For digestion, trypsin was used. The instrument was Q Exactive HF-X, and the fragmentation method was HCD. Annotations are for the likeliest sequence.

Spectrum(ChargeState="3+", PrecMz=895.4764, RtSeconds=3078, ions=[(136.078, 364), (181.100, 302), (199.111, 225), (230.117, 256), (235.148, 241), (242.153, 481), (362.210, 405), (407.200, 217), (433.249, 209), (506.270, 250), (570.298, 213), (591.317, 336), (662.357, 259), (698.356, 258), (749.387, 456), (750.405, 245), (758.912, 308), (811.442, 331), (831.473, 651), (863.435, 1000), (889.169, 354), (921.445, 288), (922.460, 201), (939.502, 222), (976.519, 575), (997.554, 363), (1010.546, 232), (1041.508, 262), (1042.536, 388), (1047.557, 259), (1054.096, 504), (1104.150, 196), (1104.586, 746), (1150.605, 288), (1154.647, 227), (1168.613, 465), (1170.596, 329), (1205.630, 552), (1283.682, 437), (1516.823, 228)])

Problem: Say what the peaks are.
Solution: 181.10 is internal-PT-H2O; 199.11 is internal-PT; 230.12 is internal-ASA; 242.15 is b2; 362.21 is y3; 433.25 is y4; 570.30 is b6; 591.32 is y6; 662.36 is y7; 698.36 is b7; 749.39 is y8; 750.41 is y16-NH3(2+); 758.91 is y16(2+); 811.44 is b8; 863.44 is y9; 939.50 is b9; 976.52 is y10; 1010.55 is b10; 1047.56 is y11; 1104.59 is y12; 1150.61 is b12-H2O; 1168.61 is b12; 1205.63 is y13; 1516.82 is y16

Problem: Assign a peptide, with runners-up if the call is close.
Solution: LQAGAEQLQASAPTLTGAINSASAASQK, probability 99%

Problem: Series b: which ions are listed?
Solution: b2, b6, b7, b8, b9, b10 and b12.

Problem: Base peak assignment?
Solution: It is y9 at m/z 863.435: the last 9 residues (NSASAASQK), charge 1+.